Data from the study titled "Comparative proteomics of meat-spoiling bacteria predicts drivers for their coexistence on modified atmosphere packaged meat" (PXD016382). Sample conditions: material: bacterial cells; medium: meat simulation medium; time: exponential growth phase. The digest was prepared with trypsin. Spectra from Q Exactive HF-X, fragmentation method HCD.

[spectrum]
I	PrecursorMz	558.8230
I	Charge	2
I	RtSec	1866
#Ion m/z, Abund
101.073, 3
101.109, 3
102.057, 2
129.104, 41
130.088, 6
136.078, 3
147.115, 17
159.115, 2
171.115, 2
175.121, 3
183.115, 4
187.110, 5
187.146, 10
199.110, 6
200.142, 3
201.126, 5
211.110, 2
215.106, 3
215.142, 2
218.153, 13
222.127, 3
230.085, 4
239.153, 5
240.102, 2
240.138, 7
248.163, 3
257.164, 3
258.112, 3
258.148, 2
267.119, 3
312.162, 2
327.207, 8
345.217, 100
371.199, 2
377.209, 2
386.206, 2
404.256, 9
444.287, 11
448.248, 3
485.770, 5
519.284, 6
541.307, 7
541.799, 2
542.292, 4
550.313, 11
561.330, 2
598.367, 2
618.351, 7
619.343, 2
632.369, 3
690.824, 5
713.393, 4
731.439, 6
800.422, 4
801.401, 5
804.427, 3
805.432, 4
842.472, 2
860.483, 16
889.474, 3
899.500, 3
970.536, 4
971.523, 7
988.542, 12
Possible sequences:
1. KQELVDSVAK [99%]
PTMs: none; Elemental formula: C48H85N13O17; Theoretical neutral mass: 1115.6186 Da; Mass error: +11.5 ppm; Matched intensity: 48%; Backbone bonds with an ion: 9 of 9; Protein: DNA-binding protein HU (KII88_07705, A0AB35G0M5); Species: Leuconostoc gelidum; Neutral mass: 1115.631 Da; Cleavage: one end was not made by the enzyme; Order not fixed by the main ion series: none
Peak assignments:
m/z 101.073: Q immonium
m/z 101.109: a1
m/z 102.057: E immonium
m/z 129.104: y1-H2O
m/z 130.088: y1-NH3
m/z 147.115: y1
m/z 200.142: y2-H2O
m/z 201.126: y2-NH3
m/z 218.153: y2
m/z 239.153: b2-H2O
m/z 240.138: b2-NH3
m/z 257.164: b2
m/z 258.148: int SVA
m/z 371.199: int QEL
m/z 386.206: b3
m/z 404.256: y4
m/z 485.770: b9 2+
m/z 519.284: y5
m/z 550.313: p-NH3 2+
m/z 598.367: b5
m/z 618.351: y6
m/z 713.393: b6
m/z 731.439: y7
m/z 800.422: b7
m/z 842.472: y8-H2O
m/z 860.483: y8
m/z 899.500: b8
m/z 970.536: b9
m/z 971.523: y9-NH3
m/z 988.542: y9